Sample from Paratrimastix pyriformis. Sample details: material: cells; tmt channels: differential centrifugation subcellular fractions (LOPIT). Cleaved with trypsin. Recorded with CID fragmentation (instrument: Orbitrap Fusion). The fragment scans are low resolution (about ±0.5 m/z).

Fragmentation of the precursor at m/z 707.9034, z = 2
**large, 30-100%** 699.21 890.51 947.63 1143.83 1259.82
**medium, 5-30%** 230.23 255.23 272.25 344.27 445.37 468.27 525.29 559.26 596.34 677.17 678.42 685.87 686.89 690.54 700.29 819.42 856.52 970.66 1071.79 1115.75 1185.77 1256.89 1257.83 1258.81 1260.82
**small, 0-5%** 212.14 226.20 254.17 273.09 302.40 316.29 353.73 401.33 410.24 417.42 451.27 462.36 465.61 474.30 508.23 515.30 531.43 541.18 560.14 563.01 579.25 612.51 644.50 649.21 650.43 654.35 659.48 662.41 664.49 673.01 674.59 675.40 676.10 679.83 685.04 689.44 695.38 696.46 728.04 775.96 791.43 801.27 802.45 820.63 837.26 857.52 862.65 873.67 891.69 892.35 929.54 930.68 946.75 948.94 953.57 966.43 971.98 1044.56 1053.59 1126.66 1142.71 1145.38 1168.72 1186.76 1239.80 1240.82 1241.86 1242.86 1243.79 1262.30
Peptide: [+229.1629]-NTNFLAGPVPR 0.99
Mods: a TMT 6/10/11-plex tag on the N-terminus; Chemical formula: C61[13C]4H104N17[15N]O17; Theoretical neutral mass: 1413.7931 Da; Share of listed intensity explained: 60%; Bonds covered: 9 of 10; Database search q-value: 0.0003; Measured neutral mass: 1413.792 Da; Residues the ladder does not order: F4-L5
Assigned peaks:
- 255.23: y2-NH3
- 272.25: y2
- 316.29: a1
- 344.27: b1
- 417.42: a2
- 445.37: b2
- 468.27: y4
- 508.23: y5-NH3
- 525.29: y5
- 559.26: b3
- 560.14: b3 iso1
- 596.34: y6
- 678.42: a4
- 689.44: b4-NH3
- 699.21: precursor-H2O++
- 791.43: a5
- 819.42: b5
- 856.52: y8
- 857.52: y8 iso1
- 890.51: b6
- 891.69: b6 iso1
- 947.63: b7
- 953.57: y9-NH3
- 970.66: y9
- 1044.56: b8
- 1071.79: y10
- 1115.75: a9
- 1126.66: b9-NH3
- 1143.83: b9
- 1240.82: b10
- 1241.86: b10 iso1